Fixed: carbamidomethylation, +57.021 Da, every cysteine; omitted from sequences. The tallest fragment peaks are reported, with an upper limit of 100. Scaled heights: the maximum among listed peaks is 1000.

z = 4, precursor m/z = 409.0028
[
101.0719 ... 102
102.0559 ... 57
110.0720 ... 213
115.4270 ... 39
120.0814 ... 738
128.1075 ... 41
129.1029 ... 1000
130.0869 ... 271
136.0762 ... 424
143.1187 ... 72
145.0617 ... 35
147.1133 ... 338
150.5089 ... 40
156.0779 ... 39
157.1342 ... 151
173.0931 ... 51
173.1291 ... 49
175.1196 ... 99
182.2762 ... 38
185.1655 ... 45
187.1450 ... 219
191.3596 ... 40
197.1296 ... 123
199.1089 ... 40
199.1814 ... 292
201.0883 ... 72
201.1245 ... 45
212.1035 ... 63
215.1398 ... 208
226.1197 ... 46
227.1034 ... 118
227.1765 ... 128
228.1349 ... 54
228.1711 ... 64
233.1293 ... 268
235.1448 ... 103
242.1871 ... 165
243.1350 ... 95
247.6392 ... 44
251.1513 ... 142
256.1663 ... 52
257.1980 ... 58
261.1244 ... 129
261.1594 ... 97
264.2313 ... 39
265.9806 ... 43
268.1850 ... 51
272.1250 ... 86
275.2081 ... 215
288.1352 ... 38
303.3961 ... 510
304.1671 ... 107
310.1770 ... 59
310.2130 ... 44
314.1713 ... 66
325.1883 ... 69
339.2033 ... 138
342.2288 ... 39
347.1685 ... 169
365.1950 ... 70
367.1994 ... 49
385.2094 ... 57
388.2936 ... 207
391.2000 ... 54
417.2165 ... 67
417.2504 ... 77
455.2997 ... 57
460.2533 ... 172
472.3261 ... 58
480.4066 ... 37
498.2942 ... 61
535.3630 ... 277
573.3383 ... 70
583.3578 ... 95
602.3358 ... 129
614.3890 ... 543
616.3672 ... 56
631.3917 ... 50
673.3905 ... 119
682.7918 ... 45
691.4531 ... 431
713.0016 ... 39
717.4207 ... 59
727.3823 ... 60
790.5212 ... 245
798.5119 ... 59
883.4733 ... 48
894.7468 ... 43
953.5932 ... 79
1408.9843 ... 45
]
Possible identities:
* VKLNQPYVGVFLKK (0.99)
Modifications: none
Theoretical neutral mass: 1631.9763 Da
Matched intensity: 43%
Bond coverage: 10 of 13
Protein match: Lon protease homolog, mitochondrial (Lon, Q7KUT2)
Taxon: Drosophila melanogaster
Neutral mass: 1631.982 Da
Order taken from the database: V1-K2, L3-N4, G9-V10
Peaks accounted for:
ion	m/z
y1	147.1133
y2	275.2081
y3	388.2936
y4	535.3630
y4(2+)	268.1850
y6	691.4531
y7	790.5212
y8	953.5932
b2	228.1711
b4	455.2997
b5	583.3578
y1-H2O	129.1029
y1-NH3	130.0869
y2-H2O	257.1980
int(VGV)	256.1663
int(GVF)	304.1671
int(PYVG)	417.2165
int(GVFL)	417.2504
Imm-Q	101.0719
Imm-F	120.0814
Imm-Y	136.0762

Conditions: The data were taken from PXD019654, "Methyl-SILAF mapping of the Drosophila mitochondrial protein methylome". Organism(s): Drosophila melanogaster. Digested with trypsin. These are HCD spectra.